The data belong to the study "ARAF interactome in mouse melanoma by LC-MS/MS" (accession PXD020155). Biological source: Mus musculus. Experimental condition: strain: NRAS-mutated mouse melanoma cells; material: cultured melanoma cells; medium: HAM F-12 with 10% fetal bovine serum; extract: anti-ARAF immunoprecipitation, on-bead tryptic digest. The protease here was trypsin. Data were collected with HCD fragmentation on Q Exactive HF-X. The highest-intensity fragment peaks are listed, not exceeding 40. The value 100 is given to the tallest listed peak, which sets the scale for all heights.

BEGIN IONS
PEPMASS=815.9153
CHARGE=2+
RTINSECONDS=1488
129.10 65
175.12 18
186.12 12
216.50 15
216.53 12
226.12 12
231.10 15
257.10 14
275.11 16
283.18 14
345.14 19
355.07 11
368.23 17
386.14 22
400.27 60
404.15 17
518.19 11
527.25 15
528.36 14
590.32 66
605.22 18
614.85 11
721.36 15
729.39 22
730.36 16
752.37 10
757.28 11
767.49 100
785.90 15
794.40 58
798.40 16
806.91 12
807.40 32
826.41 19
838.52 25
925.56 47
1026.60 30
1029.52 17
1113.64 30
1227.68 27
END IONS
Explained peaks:
* 175.12 = y1 +R
* 400.27 = y3 +PK
* 528.36 = y4 +K
* 767.49 = y7 +PAA
* 838.52 = y8 +A
* 925.56 = y9 +S
* 1026.60 = y10 +T
* 1113.64 = y11 +S
* 1227.68 = y12 +N
* 729.39 = y14++ +TE
* 275.11 = b2 +[Acetyl]-MT
* 404.15 = b3 +E
* 518.19 = b4 +N
* 605.22 = b5 +S
* 257.10 = b2-H2O
* 386.14 = b3-H2O
* 806.91 = p-H2O++
* 807.40 = p-NH3++
* 231.10 = internal TE
* 345.14 = internal TEN
* 368.23 = internal PAAK
Top hit: [Acetyl]-MTENSTSAPAAKPKR
Match confidence: 99%
Chemical formula: C67H115N21O24S; Precursor mass error: +1.0 ppm; Intensity explained: 58%; Bonds covered: 11 of 14